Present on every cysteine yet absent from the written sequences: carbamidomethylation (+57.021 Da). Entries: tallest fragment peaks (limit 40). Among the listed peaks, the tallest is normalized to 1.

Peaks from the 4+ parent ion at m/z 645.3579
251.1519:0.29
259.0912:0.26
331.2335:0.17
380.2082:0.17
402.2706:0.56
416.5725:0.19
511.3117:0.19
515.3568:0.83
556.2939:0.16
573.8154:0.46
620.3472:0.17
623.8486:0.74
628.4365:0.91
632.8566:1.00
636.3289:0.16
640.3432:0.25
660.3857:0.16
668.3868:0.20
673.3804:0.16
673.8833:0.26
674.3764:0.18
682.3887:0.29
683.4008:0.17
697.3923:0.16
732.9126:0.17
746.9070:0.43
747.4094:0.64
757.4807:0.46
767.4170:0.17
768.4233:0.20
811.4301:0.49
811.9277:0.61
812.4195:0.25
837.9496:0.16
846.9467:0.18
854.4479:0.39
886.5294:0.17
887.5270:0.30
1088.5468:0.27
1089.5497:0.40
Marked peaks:
m/z 632.8566: b11^2
m/z 628.4365: y6
m/z 515.3568: y5
m/z 623.8486: b11-H2O^2
m/z 747.4094: b13^2 isotope
m/z 811.9277: b14^2 isotope
m/z 402.2706: y4
m/z 811.4301: b14^2
m/z 757.4807: y7
m/z 573.8154: b10-NH3^2
m/z 746.9070: b13^2
m/z 682.3887: b12^2
m/z 251.1519: b2
m/z 259.0912: internal EE
m/z 673.8833: b12-NH3^2
m/z 640.3432: b5
m/z 846.9467: b15^2
m/z 380.2082: b3-H2O
m/z 331.2335: y3
m/z 886.5294: y8
m/z 837.9496: b15-H2O^2
m/z 673.3804: b12-H2O^2
Putative IDs: {"HIFIEKPIANTVEEAEEIIALAK": "99%"}
Chemical formula: C118H192N28O36
Calculated mass: 2577.4054 Da
Matched intensity: 71%
Backbone bonds with an ion: 12 of 22
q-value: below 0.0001
Residues whose order the peaks leave open: H1-I2, F3-E5, K6-T11, L21-K23

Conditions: Sample from Flavobacterium sp. F52. Recorded for this sample: material: whole cells; medium: minimal A medium with glucose. The proteins had been digested by trypsin. Instrument of acquisition: Orbitrap Fusion.